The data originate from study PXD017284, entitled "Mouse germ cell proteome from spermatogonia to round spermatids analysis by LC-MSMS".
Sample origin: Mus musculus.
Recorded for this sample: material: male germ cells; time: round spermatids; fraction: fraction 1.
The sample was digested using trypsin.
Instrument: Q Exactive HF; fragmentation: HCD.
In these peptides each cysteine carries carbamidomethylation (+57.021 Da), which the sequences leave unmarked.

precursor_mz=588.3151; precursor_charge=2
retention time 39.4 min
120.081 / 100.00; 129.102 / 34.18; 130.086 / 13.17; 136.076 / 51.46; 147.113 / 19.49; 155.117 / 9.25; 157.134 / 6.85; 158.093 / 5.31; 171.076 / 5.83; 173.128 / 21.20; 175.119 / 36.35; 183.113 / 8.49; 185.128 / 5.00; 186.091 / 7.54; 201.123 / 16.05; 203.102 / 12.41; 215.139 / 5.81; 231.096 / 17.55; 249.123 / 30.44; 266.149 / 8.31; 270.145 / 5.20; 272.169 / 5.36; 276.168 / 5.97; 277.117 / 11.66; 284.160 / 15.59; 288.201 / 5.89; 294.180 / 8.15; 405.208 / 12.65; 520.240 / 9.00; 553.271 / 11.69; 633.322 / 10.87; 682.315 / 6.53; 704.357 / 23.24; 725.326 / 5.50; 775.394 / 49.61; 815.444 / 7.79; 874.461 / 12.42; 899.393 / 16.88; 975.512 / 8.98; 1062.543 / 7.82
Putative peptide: LSTVAALDTER
ID confidence: near certain, 99%
Modifications: none
Calculated mass: 1174.6194 Da
Intensity explained: 36%
Backbone bonds with an ion: 9 of 10
Species: Mus musculus
Precursor neutral mass: 1174.616 Da
Peak assignments:
- y1, 175.119
- y3, 405.208
- y4, 520.240
- y5, 633.322
- y6, 704.357
- y7, 775.394
- y8, 874.461
- y9, 975.512
- y10, 1062.543
- b2, 201.123
- y1-NH3, 158.093
- b2-H2O, 183.113
- b3-H2O, 284.160
- a2, 173.128